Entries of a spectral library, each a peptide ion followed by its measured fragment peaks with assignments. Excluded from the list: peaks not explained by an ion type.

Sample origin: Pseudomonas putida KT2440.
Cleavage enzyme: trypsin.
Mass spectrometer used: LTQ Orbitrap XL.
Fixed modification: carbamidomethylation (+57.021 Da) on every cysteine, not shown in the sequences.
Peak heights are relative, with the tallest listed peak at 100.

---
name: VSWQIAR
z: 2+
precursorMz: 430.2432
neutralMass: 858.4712
masses: [72.081, 159.092, 86.097, 673.378, 487.299, 760.407, 159.112, 359.240, 187.107, 175.118, 246.156, 328.680, 337.191, 470.269]
heights: [100.0, 34.6, 31.2, 27.2, 25.9, 25.0, 22.4, 16.9, 12.2, 10.4, 5.1, 3.8, 3.6, 1.8]
assignment: ["imm. V", "imm. W", "imm. L/I", "y5", "y4", "y6", "a2", "y3", "b2", "y1", "y2", "y5-17(2+)", "y5(2+)", "y4-17"]
P(correct): 0.99

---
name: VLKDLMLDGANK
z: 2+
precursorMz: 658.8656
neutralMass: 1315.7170
masses: [129.102, 552.789, 185.165, 976.476, 1104.573, 389.214, 748.363, 861.446, 617.324, 609.328, 261.155, 213.159, 456.281, 147.112, 504.243, 244.129, 242.187]
heights: [100.0, 54.4, 43.3, 42.2, 25.3, 20.5, 18.0, 14.7, 14.2, 12.7, 8.5, 8.5, 6.9, 6.7, 5.2, 5.0, 4.6]
assignment: ["y1-18", "y10(2+)", "a2", "y9", "y10", "y4", "y7", "y8", "y6", "y11(2+)", "y2", "b2", "b4", "y1", "y5", "y2-17", "internal LK"]
P(correct): 0.99

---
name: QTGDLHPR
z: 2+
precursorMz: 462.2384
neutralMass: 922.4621
masses: [453.232, 272.171, 453.728, 110.071, 694.365, 522.318, 409.233, 101.071, 212.103, 385.136, 86.097, 261.662, 175.118, 384.152]
heights: [100.0, 82.7, 65.6, 31.2, 29.1, 23.7, 17.1, 10.1, 9.7, 7.3, 6.7, 6.1, 5.6, 2.6]
assignment: ["precursor-18(2+)", "y2", "precursor-17(2+)", "imm. H", "y6", "y4", "y3", "a1", "b2-18", "b4-17", "imm. L/I", "y4(2+)", "y1", "b4-18"]
P(correct): 0.99